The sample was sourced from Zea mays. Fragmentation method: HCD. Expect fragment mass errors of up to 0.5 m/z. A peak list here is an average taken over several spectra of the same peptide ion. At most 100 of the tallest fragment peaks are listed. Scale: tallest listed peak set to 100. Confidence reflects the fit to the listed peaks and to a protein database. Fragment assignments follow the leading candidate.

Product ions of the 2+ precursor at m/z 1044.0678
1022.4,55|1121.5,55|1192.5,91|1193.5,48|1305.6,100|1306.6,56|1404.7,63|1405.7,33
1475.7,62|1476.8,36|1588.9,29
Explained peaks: y8 (1022.4) | y9 (1121.5) | y10 (1192.5) | y11 (1305.6) | y12 (1404.7) | y13 (1475.7) | y14 (1588.9) | y10 isotope (1193.5) | y11 isotope (1306.6) | y12 isotope (1405.7) | y13 isotope (1476.8)
Rank 1: KQLELAVLAVFNSWESPR [90%]
Mods: none
Organism: Zea mays
Residues the ladder does not order: K1-E4, F11-R18